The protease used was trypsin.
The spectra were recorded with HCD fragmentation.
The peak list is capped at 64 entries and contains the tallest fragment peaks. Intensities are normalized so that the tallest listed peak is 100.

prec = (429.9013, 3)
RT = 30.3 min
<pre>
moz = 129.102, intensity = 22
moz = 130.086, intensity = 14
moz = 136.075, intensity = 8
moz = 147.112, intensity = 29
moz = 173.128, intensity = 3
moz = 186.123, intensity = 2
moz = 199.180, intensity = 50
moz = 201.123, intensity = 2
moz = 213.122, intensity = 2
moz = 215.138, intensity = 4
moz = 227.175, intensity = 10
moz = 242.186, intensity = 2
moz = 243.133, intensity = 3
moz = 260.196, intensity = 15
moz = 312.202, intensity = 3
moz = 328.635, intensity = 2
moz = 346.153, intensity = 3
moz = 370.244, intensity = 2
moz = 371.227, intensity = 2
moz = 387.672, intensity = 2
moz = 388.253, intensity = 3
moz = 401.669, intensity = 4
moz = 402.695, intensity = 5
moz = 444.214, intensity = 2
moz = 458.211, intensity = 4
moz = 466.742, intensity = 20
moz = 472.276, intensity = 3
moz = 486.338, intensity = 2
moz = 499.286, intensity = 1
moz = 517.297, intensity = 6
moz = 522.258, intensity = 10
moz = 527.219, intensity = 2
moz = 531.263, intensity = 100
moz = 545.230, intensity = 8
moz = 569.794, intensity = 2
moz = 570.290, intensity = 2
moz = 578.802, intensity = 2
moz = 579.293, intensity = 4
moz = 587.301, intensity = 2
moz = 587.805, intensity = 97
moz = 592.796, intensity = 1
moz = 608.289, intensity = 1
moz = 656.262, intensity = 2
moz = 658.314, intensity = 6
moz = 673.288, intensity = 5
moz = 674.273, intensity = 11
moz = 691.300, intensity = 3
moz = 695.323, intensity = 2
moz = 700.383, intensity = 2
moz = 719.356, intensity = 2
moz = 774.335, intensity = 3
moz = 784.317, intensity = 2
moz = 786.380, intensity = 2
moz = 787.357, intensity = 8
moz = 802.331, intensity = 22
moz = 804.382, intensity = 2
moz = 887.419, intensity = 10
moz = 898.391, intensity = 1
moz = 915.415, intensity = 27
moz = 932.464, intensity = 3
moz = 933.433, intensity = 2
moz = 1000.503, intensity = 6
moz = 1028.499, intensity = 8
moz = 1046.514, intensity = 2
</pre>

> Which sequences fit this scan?
LLEGRSDEQLK (0.99)

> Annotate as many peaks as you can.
{"129.102": "y1-H2O+", "130.086": "y1-NH3+", "147.112": "y1+", "199.180": "a2+", "215.138": "int(LE-CO)", "227.175": "b2+", "242.186": "y2-H2O+", "243.133": "int(LE)", "260.196": "y2+", "370.244": "y3-H2O+", "371.227": "y3-NH3+", "388.253": "y3+", "466.742": "y8++", "499.286": "y4-H2O+", "517.297": "y4+", "522.258": "y9-H2O++", "531.263": "y9++", "578.802": "y10-H2O++", "579.293": "y10-NH3++", "587.805": "y10++", "719.356": "y6+", "1000.503": "a9+", "1028.499": "b9+"}